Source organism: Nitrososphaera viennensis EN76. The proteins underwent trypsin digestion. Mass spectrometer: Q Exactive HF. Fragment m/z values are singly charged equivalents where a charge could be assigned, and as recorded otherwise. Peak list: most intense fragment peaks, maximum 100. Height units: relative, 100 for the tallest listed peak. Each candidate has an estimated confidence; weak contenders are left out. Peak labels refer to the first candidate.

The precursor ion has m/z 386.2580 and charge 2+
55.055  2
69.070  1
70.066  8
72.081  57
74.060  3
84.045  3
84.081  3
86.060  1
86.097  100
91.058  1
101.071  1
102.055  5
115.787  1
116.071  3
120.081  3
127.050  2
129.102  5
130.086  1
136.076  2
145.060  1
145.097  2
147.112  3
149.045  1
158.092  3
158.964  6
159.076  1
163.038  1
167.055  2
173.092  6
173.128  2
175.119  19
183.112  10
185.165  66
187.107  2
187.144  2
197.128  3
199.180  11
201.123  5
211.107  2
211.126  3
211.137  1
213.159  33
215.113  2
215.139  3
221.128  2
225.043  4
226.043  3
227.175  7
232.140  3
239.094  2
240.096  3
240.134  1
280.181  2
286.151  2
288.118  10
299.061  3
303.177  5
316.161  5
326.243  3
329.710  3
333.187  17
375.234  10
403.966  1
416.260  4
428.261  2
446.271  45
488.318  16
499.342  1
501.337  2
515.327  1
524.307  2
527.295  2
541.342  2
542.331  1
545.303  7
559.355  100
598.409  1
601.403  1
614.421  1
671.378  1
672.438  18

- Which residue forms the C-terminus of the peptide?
  R (arginine).

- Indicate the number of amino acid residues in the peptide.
  It has 7 residues.

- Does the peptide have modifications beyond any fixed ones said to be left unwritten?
  No modifications to list.

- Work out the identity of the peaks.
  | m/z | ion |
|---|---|
| 175.119 | y1 |
| 232.140 | y2 |
| 333.187 | y3 |
| 446.271 | y4 |
| 559.355 | y5 |
| 280.181 | y5^2 |
| 672.438 | y6 |
| 213.159 | b2 |
| 326.243 | b3 |
| 158.092 | y1-NH3 |
| 215.113 | y2-NH3 |
| 316.161 | y3-NH3 |
| 428.261 | y4-H2O |
| 541.342 | y5-H2O |
| 542.331 | y5-NH3 |
| 185.165 | a2 |
| 159.076 | TG internal |
| 187.144 | LT-CO internal |
| 197.128 | LT-H2O internal |
| 199.180 | LI-CO internal |
| 215.139 | LT internal |
| 227.175 | LI internal |
| 72.081 | immonium V |
| 74.060 | immonium T |
| 86.097 | immonium L/I |

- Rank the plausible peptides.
    VLILTGR (very high, 99%)

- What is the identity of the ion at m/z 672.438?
  At m/z 672.438 the ion is y6, which denotes the last 6 residues (LILTGR), charge 1+.